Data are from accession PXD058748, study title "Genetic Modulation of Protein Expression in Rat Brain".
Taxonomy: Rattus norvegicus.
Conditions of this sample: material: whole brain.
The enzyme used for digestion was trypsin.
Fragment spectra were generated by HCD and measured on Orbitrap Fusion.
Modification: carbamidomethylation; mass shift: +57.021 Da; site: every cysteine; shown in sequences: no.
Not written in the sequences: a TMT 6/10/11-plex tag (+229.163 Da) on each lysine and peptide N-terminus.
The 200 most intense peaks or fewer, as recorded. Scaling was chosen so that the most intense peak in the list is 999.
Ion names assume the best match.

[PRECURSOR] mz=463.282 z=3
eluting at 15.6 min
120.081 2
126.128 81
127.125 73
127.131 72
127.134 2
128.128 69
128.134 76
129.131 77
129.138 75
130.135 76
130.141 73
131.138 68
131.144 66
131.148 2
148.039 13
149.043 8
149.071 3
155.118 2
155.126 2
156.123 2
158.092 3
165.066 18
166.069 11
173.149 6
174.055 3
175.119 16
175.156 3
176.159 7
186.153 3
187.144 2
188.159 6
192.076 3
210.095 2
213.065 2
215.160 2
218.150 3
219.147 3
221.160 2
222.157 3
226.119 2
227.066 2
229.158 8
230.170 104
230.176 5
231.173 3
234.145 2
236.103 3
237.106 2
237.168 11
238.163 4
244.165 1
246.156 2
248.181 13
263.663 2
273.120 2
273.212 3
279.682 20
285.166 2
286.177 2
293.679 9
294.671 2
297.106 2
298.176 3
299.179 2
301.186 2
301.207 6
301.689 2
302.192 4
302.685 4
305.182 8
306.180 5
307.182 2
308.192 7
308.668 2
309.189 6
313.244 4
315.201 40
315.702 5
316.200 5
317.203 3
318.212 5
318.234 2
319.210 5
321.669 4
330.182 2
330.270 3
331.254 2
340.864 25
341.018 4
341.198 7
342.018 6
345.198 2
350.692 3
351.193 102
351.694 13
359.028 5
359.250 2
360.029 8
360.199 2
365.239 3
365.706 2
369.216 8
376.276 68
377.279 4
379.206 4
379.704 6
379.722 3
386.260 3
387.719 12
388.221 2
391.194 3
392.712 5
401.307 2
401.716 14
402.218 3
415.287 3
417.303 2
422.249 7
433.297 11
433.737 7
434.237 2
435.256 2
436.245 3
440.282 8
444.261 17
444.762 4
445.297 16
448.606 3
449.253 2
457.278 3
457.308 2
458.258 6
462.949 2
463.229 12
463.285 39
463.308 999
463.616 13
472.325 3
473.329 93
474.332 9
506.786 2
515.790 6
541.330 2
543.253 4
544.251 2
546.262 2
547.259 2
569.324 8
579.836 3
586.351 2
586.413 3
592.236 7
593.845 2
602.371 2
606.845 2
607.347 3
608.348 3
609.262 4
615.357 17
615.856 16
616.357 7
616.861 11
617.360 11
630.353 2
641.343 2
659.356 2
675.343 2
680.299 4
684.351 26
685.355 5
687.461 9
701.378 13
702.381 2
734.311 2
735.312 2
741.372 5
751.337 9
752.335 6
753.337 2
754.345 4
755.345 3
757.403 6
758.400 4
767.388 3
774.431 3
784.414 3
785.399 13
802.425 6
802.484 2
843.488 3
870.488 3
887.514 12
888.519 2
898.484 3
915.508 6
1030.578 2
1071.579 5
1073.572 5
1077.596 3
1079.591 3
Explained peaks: 376.28 -> y1 +K | 473.33 -> y2 +P | 237.17 -> y2^2 | 586.41 -> y3 +L | 687.46 -> y4 +T | 802.48 -> y5 +D | 301.21 -> b1 +A | 457.31 -> b2 +R | 229.16 -> b2^2 | 586.35 -> b3 +E | 293.68 -> b3^2 | 701.38 -> b4 +D | 351.19 -> b4^2 | 802.43 -> b5 +T | 401.72 -> b5^2 | 915.51 -> b6 +L | 458.26 -> b6^2 | 506.79 -> b7^2 +P | 359.25 -> y1-NH3 | 440.28 -> b2-NH3 | 569.32 -> b3-NH3 | 285.17 -> b3-NH3^2 | 684.35 -> b4-NH3 | 784.41 -> b5-H2O | 785.40 -> b5-NH3 | 392.71 -> b5-H2O^2 | 898.48 -> b6-NH3 | 449.25 -> b6-H2O^2 | 273.21 -> a1 | 774.43 -> a5 | 887.51 -> a6 | 457.28 -> prec-H2O^3 | 463.29 -> prec^3 | 230.17 -> cleaved tag | 126.13 -> tag reporter | 127.13 -> tag reporter | 127.13 -> tag reporter | 127.13 -> tag reporter | 128.13 -> tag reporter | 128.13 -> tag reporter | 129.13 -> tag reporter | 129.14 -> tag reporter | 130.14 -> tag reporter | 130.14 -> tag reporter | 131.14 -> tag reporter | 131.14 -> tag reporter | 131.15 -> tag reporter | 231.17 -> cleaved tag 13C | 351.69 -> b4^2 13C | 377.28 -> y1 13C | 402.22 -> b5^2 13C | 463.62 -> prec^3 13C | 474.33 -> y2 13C | 685.36 -> b4-NH3 13C | 702.38 -> b4 13C | 888.52 -> a6 13C
Candidate sequences:
* AREDTLPK (0.99)
Modified residues: only the fixed ones | Elemental formula: C55[13C]8H108N14[15N]2O18 | Monoisotopic mass: 1386.8237 Da | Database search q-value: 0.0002 | Source protein: Nuclear receptor co-repressor 2 (Ncor2, A0A0G2JU91) | Protein's organism: Rattus norvegicus | Observed mass: 1386.824 Da